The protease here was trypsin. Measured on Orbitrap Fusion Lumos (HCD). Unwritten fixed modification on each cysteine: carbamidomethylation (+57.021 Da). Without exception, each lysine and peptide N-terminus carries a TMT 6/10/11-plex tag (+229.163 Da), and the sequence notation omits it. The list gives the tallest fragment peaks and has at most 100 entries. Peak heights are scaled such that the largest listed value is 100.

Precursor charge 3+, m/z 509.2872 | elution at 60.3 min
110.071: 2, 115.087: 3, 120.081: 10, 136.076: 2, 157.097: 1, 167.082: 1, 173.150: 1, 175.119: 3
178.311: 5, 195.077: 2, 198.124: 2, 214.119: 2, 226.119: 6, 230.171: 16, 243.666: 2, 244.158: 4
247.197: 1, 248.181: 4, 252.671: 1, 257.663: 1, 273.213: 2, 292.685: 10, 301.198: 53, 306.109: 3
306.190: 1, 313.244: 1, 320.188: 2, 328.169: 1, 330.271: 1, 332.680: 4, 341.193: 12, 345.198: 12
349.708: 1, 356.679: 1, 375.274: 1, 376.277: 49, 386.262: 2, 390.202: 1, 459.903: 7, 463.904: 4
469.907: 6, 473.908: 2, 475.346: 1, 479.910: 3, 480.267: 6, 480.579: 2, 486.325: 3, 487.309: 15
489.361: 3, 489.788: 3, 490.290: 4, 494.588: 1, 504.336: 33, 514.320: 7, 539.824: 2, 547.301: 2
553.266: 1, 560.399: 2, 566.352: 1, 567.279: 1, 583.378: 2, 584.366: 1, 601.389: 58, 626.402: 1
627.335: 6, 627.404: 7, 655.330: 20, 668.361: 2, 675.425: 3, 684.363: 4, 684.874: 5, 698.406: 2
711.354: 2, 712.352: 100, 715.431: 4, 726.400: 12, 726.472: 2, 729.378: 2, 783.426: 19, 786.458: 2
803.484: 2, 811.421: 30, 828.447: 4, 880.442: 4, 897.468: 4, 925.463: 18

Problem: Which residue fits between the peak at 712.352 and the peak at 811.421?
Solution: The two peaks differ by 99.069; this matches valine (V), residue mass 99.068.

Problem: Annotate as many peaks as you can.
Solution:
* 120.081 = immonium F
* 136.076 = immonium Y
* 157.097 = internal GV
* 198.124 = internal PQ-CO
* 214.119 = internal VN
* 226.119 = internal PQ
* 230.171 = tag ion
* 244.158 = y2-NH3^2
* 252.671 = y2^2
* 292.685 = y3-NH3^2
* 301.198 = y3^2
* 345.198 = b1
* 349.708 = y4-NH3^2
* 376.277 = y1
* 480.267 = a2
* 486.325 = y2-H2O
* 487.309 = y2-NH3
* 504.336 = y2
* 583.378 = y3-H2O
* 584.366 = y3-NH3
* 601.389 = y3
* 627.335 = a3
* 655.330 = b3
* 698.406 = y4-NH3
* 712.352 = b4
* 715.431 = y4
* 783.426 = a5
* 811.421 = b5
* 897.468 = a6
* 925.463 = b6

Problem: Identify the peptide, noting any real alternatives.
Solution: DYFGVNPQK
Conf.: firm
Could also be: none found

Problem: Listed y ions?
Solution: y1, y2, y3 and y4.